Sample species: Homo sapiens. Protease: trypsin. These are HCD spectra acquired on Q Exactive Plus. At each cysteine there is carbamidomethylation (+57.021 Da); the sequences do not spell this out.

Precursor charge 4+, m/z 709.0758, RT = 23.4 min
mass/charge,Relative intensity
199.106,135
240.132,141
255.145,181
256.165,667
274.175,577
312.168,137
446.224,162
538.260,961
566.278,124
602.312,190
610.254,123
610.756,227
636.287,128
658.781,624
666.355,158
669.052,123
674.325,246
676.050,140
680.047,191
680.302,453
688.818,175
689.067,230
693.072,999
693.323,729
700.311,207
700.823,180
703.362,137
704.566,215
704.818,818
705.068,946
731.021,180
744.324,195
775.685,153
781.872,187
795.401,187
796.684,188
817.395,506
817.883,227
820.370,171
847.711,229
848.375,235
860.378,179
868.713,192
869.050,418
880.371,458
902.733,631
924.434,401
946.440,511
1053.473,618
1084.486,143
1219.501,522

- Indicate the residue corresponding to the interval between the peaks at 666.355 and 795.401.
  Observed difference: 129.046. Matching residue: glutamate (E). Residue mass: 129.043.

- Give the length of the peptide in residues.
  26 residues long.

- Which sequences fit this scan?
  1. KTSEGVTNEKGTDSQAM[Oxidation]EEEKPEGHV - 99%

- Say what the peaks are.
  255.145 [y2], 312.168 [y3], 446.224 [b4], 538.260 [y5], 566.278 [b11(2+)], 602.312 [b6], 636.287 [y11(2+)], 666.355 [y6], 674.325 [b13(2+)], 680.302 [b19(3+)], 693.072 [parent-CH4SO(4+)], 693.323 [parent-CH4SO(4+) isotope], 700.311 [y12(2+)], 703.362 [b7], 704.566 [parent-H2O(4+)], 704.818 [parent-NH3(4+)], 705.068 [parent-NH3(4+) isotope], 781.872 [b15(2+)], 795.401 [y7], 796.684 [y22(3+)], 817.395 [b8], 848.375 [y16-CH4SO(2+)], 860.378 [b24(3+)], 868.713 [y24(3+)], 869.050 [y24(3+) isotope], 880.371 [y16(2+)], 924.434 [y8], 946.440 [b9], 1053.473 [y9], 1084.486 [b20(2+)]